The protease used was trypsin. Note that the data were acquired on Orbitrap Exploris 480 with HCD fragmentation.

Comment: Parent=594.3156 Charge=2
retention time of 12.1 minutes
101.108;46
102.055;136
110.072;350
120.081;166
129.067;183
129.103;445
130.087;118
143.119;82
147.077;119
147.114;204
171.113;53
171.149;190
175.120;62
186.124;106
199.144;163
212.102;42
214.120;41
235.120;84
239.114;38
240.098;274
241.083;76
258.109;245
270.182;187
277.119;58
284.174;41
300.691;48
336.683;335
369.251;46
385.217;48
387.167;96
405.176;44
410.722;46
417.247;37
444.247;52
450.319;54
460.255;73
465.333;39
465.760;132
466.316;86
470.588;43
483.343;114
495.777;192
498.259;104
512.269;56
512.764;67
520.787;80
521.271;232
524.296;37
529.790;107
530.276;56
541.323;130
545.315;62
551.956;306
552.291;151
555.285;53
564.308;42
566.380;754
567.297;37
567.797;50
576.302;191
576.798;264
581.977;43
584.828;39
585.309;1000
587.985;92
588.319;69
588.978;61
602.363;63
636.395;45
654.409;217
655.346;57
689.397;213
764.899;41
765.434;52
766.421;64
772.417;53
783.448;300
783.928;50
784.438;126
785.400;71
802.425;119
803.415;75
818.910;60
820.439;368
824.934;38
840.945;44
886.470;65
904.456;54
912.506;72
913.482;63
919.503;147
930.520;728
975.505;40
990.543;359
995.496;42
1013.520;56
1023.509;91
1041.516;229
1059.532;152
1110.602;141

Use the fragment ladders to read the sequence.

The uncharged mass of the precursor at m/z 594.3156 (2+) is 1186.617 Da.

With water plus a proton (19.018) as the starting point, the y ladder from the C-terminus reads:
y1 147.114: +128.096 = K
y2 284.174: +137.060 = H
y3 385.217: +101.043 = T
y4 541.323: +156.106 = R
y5 654.409: +113.086 = L/I
y6 783.448: +129.039 = E
y7 930.520: +147.072 = F
Between the last y ion and the whole peptide (MH+): 257.10 = perhaps A + W, or E + Q (order unknown)

b series, N-terminal end first, starting from the mass of a proton (1.007):
b2 258.109: +257.102 = perhaps A + W, or E + Q (order unknown)
b3 405.176: +147.067 = F
b ion 803.415: +398.239 = an unresolved gap
b ion 904.456: +101.041 = T
b ion 1041.516: +137.060 = H
Difference between MH+ less water and the last b ion: 128.10 = K

The steps fix (257.102 Da)FELRTHK, where a mass stands for residues that they leave open. L stands for leucine or isoleucine, which have the same mass.

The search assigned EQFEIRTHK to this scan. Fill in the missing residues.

- EQ: calculated 257.101, observed 257.102
Total: 1186.609 Da calculated, 1186.617 Da from the precursor.

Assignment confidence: 99%
Labelled peaks:
Imm-K 101.11
a1 102.06
Imm-H 110.07
Imm-F 120.08
y1-H2O 129.10
y1-NH3 130.09
y1 147.11
internal TH 239.11
b2-H2O 240.10
b2-NH3 241.08
b2 258.11
internal FE 277.12
y2 284.17
y3 385.22
b3-H2O 387.17
b3 405.18
y7 2+ 465.76
y8-H2O 2+ 520.79
y8-NH3 2+ 521.27
y4-NH3 524.30
y8 2+ 529.79
y4 541.32
prec-H2O 2+ 585.31
y5-H2O 636.40
y5 654.41
y6-H2O 765.43
y6-NH3 766.42
y6 783.45
b6-H2O 785.40
b6 803.42
b7 904.46
y7-H2O 912.51
y7-NH3 913.48
y7 930.52
a8 1013.52
b8-H2O 1023.51
b8 1041.52
Probable second peptide in the scan: VVAVMSGKGGVGK (2+, m/z 594.84): b2 199.14, b3 270.18, b4 369.25, y5 417.25, y7 602.36, y8 689.40, y9 820.44, y10 919.50, y11 990.54